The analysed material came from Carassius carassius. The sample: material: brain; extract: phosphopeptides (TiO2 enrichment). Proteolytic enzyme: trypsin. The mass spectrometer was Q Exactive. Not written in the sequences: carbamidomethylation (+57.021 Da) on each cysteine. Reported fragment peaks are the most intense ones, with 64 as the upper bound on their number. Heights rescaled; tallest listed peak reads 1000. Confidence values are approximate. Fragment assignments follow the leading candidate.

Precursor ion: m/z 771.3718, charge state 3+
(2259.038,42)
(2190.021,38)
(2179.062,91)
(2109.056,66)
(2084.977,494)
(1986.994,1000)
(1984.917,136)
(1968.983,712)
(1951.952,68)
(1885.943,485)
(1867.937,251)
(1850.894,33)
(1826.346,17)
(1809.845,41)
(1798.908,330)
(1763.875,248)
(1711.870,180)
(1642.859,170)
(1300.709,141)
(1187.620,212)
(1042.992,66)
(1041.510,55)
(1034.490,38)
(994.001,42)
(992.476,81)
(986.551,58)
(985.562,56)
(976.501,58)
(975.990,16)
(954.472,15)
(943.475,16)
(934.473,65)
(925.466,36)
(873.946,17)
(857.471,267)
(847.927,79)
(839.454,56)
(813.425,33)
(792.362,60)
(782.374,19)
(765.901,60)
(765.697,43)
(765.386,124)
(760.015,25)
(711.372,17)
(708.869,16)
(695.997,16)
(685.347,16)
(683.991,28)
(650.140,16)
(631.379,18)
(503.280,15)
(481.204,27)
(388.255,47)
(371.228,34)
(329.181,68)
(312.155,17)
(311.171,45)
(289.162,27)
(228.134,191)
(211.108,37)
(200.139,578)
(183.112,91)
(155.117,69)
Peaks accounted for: 388.255 [y3]; 503.280 [y4]; 631.379 [y5]; 857.471 [y7]; 985.562 [y8]; 1187.620 [y10]; 1300.709 [y11]; 765.386 [y13^2]; 1642.859 [y14]; 992.476 [y17^2]; 2084.977 [y18]; 1042.992 [y18^2]; 228.134 [b2]; 329.181 [b3]; 1809.845 [b16]; 371.228 [y3-NH3]; 839.454 [y7-H2O]; 813.425 [y14-NH3^2]; 1798.908 [y16-H3PO4]; 1885.943 [y17-H3PO4]; 943.475 [y17-H3PO4^2]; 1986.994 [y18-H3PO4]; 994.001 [y18-H3PO4^2]; 1034.490 [y18-NH3^2]; 211.108 [b2-NH3]; 311.171 [b3-H2O]; 312.155 [b3-NH3]; 685.347 [b7-H3PO4]; 1711.870 [b16-H3PO4]; 200.139 [a2]; 765.697 [parent-NH3^3]
Putative peptide: NLTSSS[+79.9663]LNDISDKPEKDQLK
Conf.: low
Lower-ranked matches: NLTS[+79.9663]SSLNDISDKPEKDQLK - very low; NLTSS[+79.9663]SLNDISDKPEKDQLK - very low
Positional isomers that this scan does not fully resolve.